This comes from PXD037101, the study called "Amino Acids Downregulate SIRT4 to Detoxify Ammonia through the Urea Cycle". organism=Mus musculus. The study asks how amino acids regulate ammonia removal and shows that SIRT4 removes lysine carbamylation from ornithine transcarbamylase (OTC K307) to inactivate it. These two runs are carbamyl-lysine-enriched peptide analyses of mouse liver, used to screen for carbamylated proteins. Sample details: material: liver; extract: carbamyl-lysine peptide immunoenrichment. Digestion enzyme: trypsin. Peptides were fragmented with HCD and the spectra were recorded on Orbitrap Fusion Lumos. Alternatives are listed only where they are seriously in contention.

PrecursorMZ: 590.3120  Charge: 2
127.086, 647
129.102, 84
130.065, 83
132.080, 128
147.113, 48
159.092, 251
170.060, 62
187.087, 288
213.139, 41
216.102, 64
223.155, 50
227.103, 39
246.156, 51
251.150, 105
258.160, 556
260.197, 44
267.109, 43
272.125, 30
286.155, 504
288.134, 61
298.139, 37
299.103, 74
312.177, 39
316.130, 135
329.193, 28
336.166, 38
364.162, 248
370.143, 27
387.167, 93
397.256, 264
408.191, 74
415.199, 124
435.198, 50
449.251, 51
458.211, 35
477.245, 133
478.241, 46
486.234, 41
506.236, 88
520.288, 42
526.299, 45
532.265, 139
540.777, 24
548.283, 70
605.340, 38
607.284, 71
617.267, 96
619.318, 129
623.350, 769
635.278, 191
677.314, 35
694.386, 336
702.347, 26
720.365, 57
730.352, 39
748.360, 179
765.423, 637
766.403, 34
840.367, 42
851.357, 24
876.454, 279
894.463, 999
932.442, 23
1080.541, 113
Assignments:
y1 +K: 147.113
y2 +I: 260.197
y3 +H: 397.256
y4 +E: 526.299
y5 +P: 623.350
y5 2+: 312.177
y6 +A: 694.386
y7 +A: 765.423
y8 +E: 894.463
y9 +W: 1080.541
y9 2+: 540.777
b2 +VW: 286.155
b3 +E: 415.199
b4 +A: 486.234
y1-H2O: 129.102
y5-H2O: 605.340
y8-H2O: 876.454
y9-NH3 2+: 532.265
a2: 258.160
HI-CO internal: 223.155
PE internal: 227.103
HI internal: 251.150
EH internal: 267.109
EAA internal: 272.125
WE-CO internal: 288.134
APE internal: 298.139
WE internal: 316.130
PEH internal: 364.162
WEA internal: 387.167
APEH internal: 435.198
PEHI internal: 477.245
W immonium: 159.092
Candidate: VWEAAPEHIK [99%]
Modified residues: none
Molecular formula: C55H82N14O15
Monoisotopic mass: 1178.6084 Da
Matched intensity: 69%
Bonds covered: 9 of 9
Source protein: 17-beta-hydroxysteroid dehydrogenase type 6 (Hsd17b6, Q9R092)
Residues: 226-235
Taxon: Mus musculus
Neutral mass: 1178.609 Da
Order not fixed by the main ion series: none